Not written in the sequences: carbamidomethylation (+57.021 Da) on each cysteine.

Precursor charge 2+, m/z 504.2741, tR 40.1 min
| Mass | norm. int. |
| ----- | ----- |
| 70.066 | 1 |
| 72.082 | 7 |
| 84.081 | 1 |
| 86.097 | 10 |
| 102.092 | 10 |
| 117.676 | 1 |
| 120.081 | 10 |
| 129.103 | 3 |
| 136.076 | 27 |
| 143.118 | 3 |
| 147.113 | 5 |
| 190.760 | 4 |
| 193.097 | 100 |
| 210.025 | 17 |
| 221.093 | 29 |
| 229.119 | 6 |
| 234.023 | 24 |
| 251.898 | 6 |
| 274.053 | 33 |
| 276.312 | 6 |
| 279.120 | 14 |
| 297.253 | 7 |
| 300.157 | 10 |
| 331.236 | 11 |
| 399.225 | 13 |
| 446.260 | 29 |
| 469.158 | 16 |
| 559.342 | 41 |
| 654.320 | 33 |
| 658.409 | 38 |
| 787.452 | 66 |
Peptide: GYEVIDAIK
ID confidence: very strong, 99%
Close rivals: n/a
PTMs: none
Theoretical neutral mass: 1006.5335 Da
Mass error: +0.1 ppm
Bond coverage: 6 of 8
Annotation: 72.082 = V immonium, 84.081 = K-NH3 immonium, 86.097 = L/I immonium, 129.103 = y1-H2O, 136.076 = Y immonium, 147.113 = y1, 193.097 = a2, 221.093 = b2, 229.119 = int EV, 300.157 = int IDA, 331.236 = y3, 399.225 = int VIDA, 446.260 = y4, 559.342 = y5, 658.409 = y6, 787.452 = y7

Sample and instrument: Enzyme used for proteolysis: trypsin. Measurements were performed with Q Exactive as the instrument.